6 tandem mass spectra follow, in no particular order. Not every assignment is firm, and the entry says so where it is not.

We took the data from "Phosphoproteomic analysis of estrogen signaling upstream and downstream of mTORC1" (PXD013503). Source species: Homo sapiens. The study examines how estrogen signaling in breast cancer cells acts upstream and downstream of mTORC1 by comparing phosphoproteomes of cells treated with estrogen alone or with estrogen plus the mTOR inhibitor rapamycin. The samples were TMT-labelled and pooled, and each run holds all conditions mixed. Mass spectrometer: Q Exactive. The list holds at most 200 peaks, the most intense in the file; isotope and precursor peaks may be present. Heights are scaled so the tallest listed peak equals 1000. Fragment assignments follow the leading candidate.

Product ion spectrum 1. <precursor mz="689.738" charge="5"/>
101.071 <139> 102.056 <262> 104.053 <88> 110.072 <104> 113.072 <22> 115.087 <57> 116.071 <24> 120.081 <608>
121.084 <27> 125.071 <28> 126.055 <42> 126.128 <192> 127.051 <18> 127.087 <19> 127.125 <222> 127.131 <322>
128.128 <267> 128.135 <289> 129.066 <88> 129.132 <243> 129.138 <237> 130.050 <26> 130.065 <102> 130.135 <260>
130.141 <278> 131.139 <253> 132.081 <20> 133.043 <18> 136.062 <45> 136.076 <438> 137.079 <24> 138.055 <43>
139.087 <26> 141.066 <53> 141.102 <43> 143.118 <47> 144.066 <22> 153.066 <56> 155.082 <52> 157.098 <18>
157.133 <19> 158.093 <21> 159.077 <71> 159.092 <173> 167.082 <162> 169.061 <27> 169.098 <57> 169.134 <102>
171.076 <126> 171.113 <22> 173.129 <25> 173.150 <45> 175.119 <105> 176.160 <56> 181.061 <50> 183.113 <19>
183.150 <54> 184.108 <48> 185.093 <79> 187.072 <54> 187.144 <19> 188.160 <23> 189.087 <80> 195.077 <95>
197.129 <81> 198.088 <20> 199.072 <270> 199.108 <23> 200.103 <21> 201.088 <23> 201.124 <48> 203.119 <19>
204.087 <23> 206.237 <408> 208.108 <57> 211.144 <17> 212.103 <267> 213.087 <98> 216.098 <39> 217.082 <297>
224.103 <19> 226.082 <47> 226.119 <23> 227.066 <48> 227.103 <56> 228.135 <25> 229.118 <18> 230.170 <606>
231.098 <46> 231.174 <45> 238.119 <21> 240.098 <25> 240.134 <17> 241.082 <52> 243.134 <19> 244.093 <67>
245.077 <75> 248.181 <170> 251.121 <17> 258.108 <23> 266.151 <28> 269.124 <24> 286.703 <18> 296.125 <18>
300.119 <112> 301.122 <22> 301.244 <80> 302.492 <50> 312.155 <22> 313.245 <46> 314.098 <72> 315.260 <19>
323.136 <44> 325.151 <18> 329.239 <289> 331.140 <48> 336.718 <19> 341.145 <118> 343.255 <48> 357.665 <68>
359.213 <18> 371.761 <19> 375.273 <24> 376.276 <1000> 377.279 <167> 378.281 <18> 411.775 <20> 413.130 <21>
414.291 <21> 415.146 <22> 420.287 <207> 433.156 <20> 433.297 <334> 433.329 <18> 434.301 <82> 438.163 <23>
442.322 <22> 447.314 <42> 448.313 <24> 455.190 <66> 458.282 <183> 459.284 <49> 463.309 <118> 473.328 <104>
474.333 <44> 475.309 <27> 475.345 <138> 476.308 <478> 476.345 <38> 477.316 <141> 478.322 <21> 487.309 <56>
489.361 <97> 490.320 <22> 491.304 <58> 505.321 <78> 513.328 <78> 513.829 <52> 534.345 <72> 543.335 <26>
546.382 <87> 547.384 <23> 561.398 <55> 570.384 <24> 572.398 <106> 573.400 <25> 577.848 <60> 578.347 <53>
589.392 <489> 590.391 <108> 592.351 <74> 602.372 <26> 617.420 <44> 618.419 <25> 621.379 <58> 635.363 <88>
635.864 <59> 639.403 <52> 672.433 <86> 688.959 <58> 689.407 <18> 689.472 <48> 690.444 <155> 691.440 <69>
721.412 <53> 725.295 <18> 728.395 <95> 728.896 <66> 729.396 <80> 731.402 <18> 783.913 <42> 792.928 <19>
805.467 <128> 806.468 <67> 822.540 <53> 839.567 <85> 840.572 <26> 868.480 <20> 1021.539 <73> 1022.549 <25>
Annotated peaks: -
Match: not identified

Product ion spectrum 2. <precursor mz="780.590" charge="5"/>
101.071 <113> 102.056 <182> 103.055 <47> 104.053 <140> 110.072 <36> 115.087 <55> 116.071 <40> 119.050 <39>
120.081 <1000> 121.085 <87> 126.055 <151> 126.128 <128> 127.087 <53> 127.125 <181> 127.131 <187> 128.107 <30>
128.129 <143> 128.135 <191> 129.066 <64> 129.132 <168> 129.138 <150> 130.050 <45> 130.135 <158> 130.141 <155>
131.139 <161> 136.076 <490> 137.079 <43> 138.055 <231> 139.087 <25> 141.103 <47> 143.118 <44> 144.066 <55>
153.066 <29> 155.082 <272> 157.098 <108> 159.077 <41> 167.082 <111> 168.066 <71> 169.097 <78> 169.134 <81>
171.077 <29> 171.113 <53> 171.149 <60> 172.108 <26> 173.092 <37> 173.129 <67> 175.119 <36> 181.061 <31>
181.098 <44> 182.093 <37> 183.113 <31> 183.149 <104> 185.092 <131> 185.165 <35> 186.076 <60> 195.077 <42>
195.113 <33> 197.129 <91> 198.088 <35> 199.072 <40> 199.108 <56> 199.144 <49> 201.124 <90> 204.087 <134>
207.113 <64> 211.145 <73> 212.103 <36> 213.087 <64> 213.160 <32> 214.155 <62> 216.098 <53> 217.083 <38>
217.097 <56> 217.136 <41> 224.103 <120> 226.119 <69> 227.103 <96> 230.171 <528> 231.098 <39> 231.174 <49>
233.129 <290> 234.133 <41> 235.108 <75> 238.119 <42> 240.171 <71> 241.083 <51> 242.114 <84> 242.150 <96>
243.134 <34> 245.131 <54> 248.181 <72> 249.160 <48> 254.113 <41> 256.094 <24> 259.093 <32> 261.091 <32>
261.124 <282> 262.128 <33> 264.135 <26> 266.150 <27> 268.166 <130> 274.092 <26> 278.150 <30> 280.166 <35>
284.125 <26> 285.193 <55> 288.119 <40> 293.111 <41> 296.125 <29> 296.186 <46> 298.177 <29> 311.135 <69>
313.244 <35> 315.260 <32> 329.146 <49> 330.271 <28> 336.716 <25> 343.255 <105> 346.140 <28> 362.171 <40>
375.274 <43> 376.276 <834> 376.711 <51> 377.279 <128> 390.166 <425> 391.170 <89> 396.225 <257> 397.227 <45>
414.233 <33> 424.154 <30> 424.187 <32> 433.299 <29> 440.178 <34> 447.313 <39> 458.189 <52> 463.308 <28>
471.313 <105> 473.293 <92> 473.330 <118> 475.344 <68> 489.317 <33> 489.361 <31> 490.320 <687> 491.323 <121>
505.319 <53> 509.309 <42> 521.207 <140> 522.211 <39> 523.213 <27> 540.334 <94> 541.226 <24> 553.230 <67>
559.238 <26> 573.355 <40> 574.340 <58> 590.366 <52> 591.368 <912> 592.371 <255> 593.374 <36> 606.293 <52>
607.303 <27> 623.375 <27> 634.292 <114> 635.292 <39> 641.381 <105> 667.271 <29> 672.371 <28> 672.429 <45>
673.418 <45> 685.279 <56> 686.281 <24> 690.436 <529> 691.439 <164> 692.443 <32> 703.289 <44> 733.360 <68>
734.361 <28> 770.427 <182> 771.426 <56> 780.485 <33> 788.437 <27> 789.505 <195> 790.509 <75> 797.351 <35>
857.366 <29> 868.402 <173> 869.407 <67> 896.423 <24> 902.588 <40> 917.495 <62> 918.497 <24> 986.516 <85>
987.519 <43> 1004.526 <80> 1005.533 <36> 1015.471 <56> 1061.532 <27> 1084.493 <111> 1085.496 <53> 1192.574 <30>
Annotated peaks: -
Match: no peptide assigned

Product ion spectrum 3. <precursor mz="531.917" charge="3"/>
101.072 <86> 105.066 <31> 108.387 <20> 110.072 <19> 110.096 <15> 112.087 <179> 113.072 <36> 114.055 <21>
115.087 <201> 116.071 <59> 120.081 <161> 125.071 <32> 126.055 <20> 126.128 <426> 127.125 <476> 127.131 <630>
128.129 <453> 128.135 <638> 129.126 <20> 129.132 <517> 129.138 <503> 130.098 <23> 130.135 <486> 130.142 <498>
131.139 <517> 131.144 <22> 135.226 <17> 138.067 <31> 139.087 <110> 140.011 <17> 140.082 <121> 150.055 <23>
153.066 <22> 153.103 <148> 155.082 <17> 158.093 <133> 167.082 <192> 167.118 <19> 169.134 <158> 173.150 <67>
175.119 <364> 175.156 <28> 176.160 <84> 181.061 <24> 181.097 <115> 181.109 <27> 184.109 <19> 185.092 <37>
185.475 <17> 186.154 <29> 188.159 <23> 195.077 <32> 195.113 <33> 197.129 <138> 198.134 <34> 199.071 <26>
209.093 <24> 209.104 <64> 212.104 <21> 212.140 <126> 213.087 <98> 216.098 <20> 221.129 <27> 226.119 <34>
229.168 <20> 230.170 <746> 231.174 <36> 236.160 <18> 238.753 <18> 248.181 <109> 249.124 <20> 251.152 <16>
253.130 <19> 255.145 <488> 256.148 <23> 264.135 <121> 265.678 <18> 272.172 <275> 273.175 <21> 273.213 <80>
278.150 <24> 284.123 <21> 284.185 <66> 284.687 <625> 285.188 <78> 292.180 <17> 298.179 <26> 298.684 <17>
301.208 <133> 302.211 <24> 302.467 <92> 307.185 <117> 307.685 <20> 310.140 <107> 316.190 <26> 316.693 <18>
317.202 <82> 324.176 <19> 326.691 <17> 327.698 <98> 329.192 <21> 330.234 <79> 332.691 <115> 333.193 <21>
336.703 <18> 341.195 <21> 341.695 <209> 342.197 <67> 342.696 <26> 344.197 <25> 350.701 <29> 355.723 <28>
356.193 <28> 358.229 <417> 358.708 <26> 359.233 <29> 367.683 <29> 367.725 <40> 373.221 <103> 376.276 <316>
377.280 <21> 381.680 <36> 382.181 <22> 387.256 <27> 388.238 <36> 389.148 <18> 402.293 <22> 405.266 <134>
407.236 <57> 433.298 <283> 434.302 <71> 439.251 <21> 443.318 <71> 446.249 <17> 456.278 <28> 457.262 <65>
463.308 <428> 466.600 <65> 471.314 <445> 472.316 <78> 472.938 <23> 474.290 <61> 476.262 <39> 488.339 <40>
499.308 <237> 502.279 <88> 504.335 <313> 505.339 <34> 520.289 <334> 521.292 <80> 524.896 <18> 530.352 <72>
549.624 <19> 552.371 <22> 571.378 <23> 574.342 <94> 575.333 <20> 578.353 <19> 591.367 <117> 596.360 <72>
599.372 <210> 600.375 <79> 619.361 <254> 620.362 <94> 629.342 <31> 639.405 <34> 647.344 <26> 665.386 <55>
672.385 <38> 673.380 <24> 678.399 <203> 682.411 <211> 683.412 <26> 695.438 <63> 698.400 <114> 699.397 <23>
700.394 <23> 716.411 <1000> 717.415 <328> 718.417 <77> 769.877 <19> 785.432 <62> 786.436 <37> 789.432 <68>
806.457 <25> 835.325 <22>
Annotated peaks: 716.411 = y_6, 230.170 = cleaved tag, 128.135 = tag reporter, 127.131 = tag reporter, 129.132 = tag reporter, 131.139 = tag reporter, 129.138 = tag reporter, 130.142 = tag reporter, 255.145 = y_2-NH3, 130.135 = tag reporter, 127.125 = tag reporter, 128.129 = tag reporter, 126.128 = tag reporter, 175.119 = y_1, 520.289 = y_4, 717.415 = y_6 iso1, 272.172 = y_2, 619.361 = y_5, 112.087 = imm(R-NH3), 120.081 = imm(F), 301.208 = b_1, 158.093 = y_1-NH3, 307.185 = b_4-H3PO4++, 698.400 = y_6-H2O, 373.221 = y_3, 620.362 = y_5 iso1, 502.279 = y_4-H2O, 273.213 = a_1, 521.292 = y_4 iso1, 718.417 = y_6 iso2, 457.262 = b_3-H3PO4, 785.432 = y_7-H3PO4, 786.436 = y_7-H3PO4 iso1, 388.238 = b_2, 231.174 = cleaved tag iso1, 356.193 = y_3-NH3, 358.708 = y_6++, 344.197 = internal-PVF, 302.211 = b_1 iso1, 256.148 = y_2-NH3 iso1, 699.397 = y_6-H2O iso1, 131.144 = tag reporter, 273.175 = y_2 iso1, 307.685 = b_4-H3PO4++ iso1, 129.126 = tag reporter
Match: [TMT6plex]-ASS[Phospho]RS[Phospho]PVFTPR (prob. 85%); [TMT6plex]-AS[Phospho]SRS[Phospho]PVFTPR (prob. 10%)
Matched intensity: 52%
Cleavages seen: 8 of 10

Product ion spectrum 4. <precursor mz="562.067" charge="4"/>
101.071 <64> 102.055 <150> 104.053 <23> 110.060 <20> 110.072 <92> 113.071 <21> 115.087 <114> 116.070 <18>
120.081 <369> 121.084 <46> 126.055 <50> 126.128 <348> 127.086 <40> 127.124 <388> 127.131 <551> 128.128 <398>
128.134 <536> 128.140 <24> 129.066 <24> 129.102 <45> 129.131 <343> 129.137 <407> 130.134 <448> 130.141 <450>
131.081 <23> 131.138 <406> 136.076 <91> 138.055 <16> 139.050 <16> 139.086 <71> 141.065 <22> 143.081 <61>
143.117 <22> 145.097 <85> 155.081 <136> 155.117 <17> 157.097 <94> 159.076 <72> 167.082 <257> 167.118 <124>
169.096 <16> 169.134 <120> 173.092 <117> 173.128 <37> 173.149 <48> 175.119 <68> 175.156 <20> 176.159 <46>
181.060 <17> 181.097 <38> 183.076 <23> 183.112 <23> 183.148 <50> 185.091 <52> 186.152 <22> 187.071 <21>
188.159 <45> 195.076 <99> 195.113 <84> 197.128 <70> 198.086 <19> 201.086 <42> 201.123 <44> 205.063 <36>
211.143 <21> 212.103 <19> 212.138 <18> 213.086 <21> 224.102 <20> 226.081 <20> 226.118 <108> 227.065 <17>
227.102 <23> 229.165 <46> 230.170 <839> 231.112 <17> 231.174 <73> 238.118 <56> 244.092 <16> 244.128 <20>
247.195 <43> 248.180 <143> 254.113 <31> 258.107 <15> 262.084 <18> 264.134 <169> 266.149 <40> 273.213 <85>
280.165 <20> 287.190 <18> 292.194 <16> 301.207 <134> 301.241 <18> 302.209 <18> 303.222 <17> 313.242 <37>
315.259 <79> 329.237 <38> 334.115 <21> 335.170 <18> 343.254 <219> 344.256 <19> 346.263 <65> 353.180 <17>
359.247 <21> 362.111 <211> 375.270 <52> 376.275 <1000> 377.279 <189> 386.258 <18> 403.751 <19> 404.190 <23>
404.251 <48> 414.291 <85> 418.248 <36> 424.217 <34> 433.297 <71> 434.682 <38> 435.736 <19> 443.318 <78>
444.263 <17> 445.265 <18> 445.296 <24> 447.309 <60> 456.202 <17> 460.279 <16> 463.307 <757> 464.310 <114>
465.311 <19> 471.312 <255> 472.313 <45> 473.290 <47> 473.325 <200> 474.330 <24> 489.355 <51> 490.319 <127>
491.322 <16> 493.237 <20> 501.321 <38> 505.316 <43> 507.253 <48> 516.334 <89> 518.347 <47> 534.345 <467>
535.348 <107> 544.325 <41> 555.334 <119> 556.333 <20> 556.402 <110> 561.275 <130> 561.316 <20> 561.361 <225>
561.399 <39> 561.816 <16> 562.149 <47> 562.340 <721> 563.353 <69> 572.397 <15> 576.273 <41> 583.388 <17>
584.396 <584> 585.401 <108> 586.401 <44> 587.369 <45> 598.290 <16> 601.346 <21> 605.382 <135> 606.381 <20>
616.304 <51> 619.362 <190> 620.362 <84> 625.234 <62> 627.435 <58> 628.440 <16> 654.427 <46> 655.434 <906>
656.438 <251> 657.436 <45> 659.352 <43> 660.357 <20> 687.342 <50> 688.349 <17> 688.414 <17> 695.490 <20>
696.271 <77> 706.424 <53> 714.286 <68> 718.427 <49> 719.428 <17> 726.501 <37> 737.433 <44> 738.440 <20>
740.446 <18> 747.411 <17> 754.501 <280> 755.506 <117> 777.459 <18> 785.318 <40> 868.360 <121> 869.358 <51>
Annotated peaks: -
Match: unknown

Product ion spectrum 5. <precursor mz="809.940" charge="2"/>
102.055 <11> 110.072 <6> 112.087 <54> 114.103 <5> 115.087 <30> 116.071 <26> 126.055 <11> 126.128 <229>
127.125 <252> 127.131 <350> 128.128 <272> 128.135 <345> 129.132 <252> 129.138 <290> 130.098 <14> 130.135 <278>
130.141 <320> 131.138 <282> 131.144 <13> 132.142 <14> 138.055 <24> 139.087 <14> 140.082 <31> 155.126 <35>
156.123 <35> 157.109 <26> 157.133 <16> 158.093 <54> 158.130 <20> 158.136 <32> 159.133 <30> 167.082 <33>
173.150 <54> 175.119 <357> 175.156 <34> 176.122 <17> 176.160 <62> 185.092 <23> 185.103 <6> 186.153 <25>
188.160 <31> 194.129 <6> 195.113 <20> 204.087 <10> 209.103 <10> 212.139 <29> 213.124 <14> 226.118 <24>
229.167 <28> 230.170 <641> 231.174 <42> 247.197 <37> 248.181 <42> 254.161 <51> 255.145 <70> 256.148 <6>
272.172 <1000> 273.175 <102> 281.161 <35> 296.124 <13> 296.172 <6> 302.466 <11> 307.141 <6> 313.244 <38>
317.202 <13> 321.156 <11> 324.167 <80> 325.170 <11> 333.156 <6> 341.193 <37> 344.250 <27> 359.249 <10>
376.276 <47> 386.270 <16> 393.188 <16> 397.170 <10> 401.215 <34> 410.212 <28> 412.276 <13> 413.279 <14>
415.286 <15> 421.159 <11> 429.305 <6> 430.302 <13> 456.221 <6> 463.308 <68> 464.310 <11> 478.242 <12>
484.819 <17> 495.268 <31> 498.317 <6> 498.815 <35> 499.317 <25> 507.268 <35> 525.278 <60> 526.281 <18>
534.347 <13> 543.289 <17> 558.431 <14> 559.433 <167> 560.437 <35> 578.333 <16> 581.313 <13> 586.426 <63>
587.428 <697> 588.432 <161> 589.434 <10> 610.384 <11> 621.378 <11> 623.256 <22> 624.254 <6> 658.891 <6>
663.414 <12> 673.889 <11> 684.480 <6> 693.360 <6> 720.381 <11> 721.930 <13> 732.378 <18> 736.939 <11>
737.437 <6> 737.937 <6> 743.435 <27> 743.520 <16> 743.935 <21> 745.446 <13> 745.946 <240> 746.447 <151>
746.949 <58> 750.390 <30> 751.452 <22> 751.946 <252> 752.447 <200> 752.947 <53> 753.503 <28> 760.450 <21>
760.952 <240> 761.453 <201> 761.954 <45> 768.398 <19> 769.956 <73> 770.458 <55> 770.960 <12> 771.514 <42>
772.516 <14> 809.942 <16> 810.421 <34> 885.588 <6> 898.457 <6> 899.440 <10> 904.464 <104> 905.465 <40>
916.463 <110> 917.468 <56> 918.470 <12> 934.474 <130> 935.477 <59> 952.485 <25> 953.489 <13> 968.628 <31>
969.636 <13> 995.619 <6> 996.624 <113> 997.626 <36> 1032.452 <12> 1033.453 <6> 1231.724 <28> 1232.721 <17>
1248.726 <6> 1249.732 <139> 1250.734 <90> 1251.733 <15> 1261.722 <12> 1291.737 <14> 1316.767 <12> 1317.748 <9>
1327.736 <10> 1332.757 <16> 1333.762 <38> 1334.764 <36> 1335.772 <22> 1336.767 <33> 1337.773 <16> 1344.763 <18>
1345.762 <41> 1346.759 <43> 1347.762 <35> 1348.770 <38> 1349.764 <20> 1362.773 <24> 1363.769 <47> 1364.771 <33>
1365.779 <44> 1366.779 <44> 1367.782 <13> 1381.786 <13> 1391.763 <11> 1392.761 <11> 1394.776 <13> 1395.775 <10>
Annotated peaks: 272.172 = y_2, 587.428 = b_1, 230.170 = cleaved tag, 175.119 = y_1, 127.131 = tag reporter, 128.135 = tag reporter, 130.141 = tag reporter, 129.138 = tag reporter, 131.138 = tag reporter, 130.135 = tag reporter, 128.128 = tag reporter, 127.125 = tag reporter, 129.132 = tag reporter, 760.952 = precursor-H3PO4++, 126.128 = tag reporter, 761.453 = precursor-H3PO4++ iso1, 559.433 = a_1, 588.432 = b_1 iso1, 1249.732 = b_8-H3PO4, 934.474 = y_9-H3PO4, 996.624 = b_5, 273.175 = y_2 iso1, 1250.734 = b_8-H3PO4 iso1, 255.145 = y_2-NH3, 525.278 = y_5-H3PO4, 935.477 = y_9-H3PO4 iso1, 112.087 = imm(R-NH3), 158.093 = y_1-NH3, 254.161 = y_2-H2O, 761.954 = precursor-H3PO4++ iso2, 231.174 = cleaved tag iso1, 771.514 = b_3, 341.193 = y_3-H3PO4, 997.626 = b_5 iso1, 498.815 = b_5++, 560.437 = a_1 iso1, 167.082 = internal-PS-H2O, 968.628 = a_5, 750.390 = y_7-H3PO4, 753.503 = b_3-H2O, 157.109 = y_1-H2O, 499.317 = b_5++ iso1, 226.118 = internal-PQ, 185.092 = internal-PS, 623.256 = y_5, 526.281 = y_5-H3PO4 iso1, 176.122 = y_1 iso1, 809.942 = precursor++, 743.520 = a_3, 1251.733 = b_8-H3PO4 iso2, 132.142 = tag reporter iso1, 772.516 = b_3 iso1, 131.144 = tag reporter, 969.636 = a_5 iso1, 1032.452 = y_9, 673.889 = b_9-H3PO4++, 421.159 = y_3-H2O, 589.434 = b_1 iso2, 1033.453 = y_9 iso1, 256.148 = y_2-NH3 iso1, 684.480 = b_2, 624.254 = y_5 iso1
Match: [TMT6plex]-K[TMT6plex]PSPQPSS[Phospho]PR (prob. 98%)
Matched intensity: 66%
Cleavages seen: 6 of 9
Organism: Homo sapiens

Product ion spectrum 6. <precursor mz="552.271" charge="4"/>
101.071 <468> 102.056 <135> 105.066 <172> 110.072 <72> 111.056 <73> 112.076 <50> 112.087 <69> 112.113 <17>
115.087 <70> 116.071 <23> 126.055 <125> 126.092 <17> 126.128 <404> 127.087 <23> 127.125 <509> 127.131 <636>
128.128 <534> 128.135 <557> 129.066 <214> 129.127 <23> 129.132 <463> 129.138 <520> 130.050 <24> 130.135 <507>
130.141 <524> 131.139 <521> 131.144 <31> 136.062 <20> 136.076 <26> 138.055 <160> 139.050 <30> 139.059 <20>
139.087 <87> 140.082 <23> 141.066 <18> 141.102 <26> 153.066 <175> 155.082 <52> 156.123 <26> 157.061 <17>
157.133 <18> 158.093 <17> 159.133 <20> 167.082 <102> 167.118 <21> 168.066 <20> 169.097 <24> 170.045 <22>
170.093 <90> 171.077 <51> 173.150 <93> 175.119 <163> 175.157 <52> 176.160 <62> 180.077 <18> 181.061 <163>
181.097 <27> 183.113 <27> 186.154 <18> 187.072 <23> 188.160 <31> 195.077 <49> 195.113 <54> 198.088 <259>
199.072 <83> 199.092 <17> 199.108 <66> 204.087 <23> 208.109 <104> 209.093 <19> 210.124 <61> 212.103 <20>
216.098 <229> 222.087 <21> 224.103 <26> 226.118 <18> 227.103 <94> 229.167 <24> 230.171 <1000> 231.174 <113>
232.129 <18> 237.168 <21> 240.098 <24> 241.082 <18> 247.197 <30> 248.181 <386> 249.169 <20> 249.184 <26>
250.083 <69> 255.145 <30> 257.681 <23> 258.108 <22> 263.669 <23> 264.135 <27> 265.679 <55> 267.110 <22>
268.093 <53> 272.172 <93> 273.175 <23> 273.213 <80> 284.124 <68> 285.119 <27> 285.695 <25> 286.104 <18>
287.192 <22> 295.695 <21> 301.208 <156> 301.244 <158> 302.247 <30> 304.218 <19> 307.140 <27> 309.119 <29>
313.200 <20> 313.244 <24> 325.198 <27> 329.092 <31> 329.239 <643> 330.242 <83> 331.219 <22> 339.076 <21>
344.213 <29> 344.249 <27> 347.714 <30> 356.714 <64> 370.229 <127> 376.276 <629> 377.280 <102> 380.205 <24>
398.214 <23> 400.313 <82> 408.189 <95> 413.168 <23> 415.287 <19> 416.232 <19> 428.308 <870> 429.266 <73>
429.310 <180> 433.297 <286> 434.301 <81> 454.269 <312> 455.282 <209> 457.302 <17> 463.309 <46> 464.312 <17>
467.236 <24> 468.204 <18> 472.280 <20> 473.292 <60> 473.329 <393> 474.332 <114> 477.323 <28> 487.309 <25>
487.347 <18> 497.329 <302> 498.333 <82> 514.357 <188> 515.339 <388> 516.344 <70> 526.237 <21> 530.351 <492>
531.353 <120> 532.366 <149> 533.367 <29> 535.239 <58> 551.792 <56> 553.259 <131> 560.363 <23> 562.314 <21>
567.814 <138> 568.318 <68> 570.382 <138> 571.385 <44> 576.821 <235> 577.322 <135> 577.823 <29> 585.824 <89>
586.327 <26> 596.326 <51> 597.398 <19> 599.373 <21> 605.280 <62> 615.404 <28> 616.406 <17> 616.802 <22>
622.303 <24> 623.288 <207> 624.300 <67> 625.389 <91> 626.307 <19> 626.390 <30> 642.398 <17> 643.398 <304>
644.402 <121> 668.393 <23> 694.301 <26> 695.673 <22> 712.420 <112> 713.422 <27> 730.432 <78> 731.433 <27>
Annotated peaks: 230.171 = cleaved tag, 428.308 = b_2, 329.239 = b_1, 127.131 = tag reporter, 376.276 = y_1, 128.135 = tag reporter, 128.128 = tag reporter, 130.141 = tag reporter, 131.139 = tag reporter, 129.138 = tag reporter, 127.125 = tag reporter, 130.135 = tag reporter, 530.351 = y_3, 101.071 = imm(Q), 129.132 = tag reporter, 126.128 = tag reporter, 515.339 = b_3, 643.398 = b_4, 497.329 = b_3-H2O, 433.297 = y_2, 429.310 = b_2 iso1, 301.244 = a_1, 644.402 = b_4 iso1, 531.353 = y_3 iso1, 231.174 = cleaved tag iso1, 712.420 = b_5-H3PO4, 377.280 = y_1 iso1, 625.389 = b_4-H2O, 585.824 = y_10-H3PO4++, 330.242 = b_1 iso1, 498.333 = b_3-H2O iso1, 400.313 = a_2, 434.301 = y_2 iso1, 516.344 = b_3 iso1, 112.087 = imm(R-NH3), 265.679 = y_3++, 131.144 = tag reporter, 626.390 = b_4-H2O iso1, 302.247 = a_1 iso1, 615.404 = a_4, 713.422 = b_5-H3PO4 iso1, 586.327 = y_10-H3PO4++ iso1, 129.127 = tag reporter, 398.214 = internal-PGSR, 599.373 = y_4-H3PO4, 626.307 = y_10-NH3++, 415.287 = y_2-H2O, 487.347 = a_3, 616.406 = a_4 iso1
Match: [TMT6plex]-VVSQS[Phospho]QPGSRSSS[Phospho]PGK[TMT6plex] (prob. 25%); [TMT6plex]-VVSQSQPGSRS[Phospho]SS[Phospho]PGK[TMT6plex] (prob. 15%); [TMT6plex]-VVSQSQPGSRSS[Phospho]S[Phospho]PGK[TMT6plex] (prob. 15%); [TMT6plex]-VVSQSQPGS[Phospho]RSSS[Phospho]PGK[TMT6plex] (prob. 10%)